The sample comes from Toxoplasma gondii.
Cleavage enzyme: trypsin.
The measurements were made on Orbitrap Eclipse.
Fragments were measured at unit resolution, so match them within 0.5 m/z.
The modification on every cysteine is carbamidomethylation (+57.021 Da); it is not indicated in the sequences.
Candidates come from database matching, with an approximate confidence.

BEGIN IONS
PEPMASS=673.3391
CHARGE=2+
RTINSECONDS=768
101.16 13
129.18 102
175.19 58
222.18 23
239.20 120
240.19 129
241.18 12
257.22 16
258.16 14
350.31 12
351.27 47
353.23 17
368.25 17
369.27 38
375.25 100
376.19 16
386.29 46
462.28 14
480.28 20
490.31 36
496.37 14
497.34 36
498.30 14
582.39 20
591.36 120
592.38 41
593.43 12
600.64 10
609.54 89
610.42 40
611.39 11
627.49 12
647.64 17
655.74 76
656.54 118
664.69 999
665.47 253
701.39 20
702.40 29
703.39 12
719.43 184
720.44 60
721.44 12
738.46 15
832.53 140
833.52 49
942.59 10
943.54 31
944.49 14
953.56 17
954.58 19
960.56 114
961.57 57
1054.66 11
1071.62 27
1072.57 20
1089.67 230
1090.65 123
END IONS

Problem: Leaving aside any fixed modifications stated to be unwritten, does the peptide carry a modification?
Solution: None to report.

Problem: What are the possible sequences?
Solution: QKEQLQTDAER (0.99)

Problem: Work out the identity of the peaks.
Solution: 175.19 y1, 239.20 b2-H2O, 240.19 b2-NH3, 351.27 y6-H2O^2, 369.27 b3-NH3, 375.25 y3, 376.19 y3 M+1, 386.29 b3, 490.31 y4, 497.34 b4-NH3, 498.30 b4-NH3 M+1, 591.36 y5, 592.38 y5 M+1, 609.54 y10^2, 664.69 precursor-H2O^2, 702.40 y6-NH3, 703.39 y6-NH3 M+1, 719.43 y6, 720.44 y6 M+1, 832.53 y7, 833.52 y7 M+1, 960.56 y8, 961.57 y8 M+1, 1071.62 y9-H2O, 1089.67 y9, 1090.65 y9 M+1

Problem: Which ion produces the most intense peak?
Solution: The m/z 664.69 peak is precursor-H2O^2, meaning the whole peptide after loss of water.

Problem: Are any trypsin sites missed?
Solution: 1, C-terminal to K2.